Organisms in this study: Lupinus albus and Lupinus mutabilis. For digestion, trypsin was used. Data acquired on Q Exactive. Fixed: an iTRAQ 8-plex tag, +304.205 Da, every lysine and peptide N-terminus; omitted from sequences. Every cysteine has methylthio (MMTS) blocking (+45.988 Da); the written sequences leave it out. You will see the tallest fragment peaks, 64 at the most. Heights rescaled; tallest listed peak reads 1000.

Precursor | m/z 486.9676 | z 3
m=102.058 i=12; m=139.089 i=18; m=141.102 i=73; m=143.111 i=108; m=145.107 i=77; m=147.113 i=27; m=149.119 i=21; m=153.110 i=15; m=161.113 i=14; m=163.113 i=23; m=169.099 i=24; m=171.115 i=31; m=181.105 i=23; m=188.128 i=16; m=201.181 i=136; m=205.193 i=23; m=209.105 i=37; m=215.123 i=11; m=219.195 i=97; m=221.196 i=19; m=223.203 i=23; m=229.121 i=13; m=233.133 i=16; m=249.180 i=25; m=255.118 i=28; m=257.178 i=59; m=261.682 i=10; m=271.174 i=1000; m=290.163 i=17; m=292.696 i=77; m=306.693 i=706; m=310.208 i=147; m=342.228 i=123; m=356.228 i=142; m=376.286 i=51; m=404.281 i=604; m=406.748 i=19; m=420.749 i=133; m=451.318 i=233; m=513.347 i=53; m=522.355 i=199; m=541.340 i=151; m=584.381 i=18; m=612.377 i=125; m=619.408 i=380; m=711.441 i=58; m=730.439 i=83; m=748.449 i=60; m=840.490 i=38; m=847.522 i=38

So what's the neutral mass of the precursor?
From (m/z − 1.00728) × 3 we get 1457.881 Da.

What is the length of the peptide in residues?
Number of residues: 8.

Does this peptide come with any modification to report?
No, none to report.

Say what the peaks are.
171.115 -> int(AV), 209.105 -> int(HA), 229.121 -> int(VE), 261.682 -> y2++, 271.174 -> b2++, 306.693 -> b3++, 310.208 -> y3++, 356.228 -> b4++, 376.286 -> a1, 404.281 -> b1, 420.749 -> b5++, 451.318 -> y1, 513.347 -> a2, 522.355 -> y2, 541.340 -> b2, 584.381 -> a3, 612.377 -> b3, 619.408 -> y3, 711.441 -> b4, 730.439 -> y4-H2O, 748.449 -> y4, 840.490 -> b5, 847.522 -> y5

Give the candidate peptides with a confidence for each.
VHAVEPAK (99%)

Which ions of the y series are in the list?
y1, y2, y3, y4 and y5.

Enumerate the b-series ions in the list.
b1, b2, b3, b4 and b5.

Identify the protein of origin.
Putative eugenol synthase (Lalb_Chr08g0245911, A0A6A5MAA6, Lupinus albus), residues 120 to 127 (shared; other genes: 1).